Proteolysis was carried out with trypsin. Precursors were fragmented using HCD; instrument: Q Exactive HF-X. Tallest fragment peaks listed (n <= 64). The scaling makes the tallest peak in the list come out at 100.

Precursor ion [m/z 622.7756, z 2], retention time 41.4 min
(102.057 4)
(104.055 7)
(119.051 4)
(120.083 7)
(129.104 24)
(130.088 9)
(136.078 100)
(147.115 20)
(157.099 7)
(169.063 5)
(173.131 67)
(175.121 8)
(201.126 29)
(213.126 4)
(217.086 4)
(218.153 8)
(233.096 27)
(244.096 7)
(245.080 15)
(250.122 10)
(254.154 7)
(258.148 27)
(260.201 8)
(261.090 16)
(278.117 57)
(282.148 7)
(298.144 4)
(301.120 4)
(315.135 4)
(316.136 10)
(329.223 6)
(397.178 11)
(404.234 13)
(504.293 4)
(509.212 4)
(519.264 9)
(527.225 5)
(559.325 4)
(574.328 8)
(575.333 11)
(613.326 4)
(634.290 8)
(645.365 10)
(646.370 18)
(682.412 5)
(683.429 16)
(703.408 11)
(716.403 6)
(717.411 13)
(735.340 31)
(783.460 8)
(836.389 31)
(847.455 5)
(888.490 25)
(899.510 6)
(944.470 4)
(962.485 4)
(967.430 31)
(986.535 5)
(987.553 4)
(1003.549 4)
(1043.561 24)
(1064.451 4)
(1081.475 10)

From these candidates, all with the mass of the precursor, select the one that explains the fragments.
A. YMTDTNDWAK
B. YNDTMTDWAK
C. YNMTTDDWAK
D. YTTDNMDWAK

C, namely YNMTTDDWAK. Compare the matched b and y ions: 5 for A, 7 for B, 10 for C and 5 for D.

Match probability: 0.99
Peak identities: y1+ (147.115), y2+ (218.153), y3+ (404.234), y4+ (519.264), y5+ (634.290), y6+ (735.340), y7+ (836.389), y8+ (967.430), y9+ (1081.475), b2+ (278.117), y1-H2O+ (129.104), y1-NH3+ (130.088), y2-NH3+ (201.126), y9-NH3+ (1064.451), b2-NH3+ (261.090), a2+ (250.122), TD internal (217.086), immonium M (104.055), immonium Y (136.078)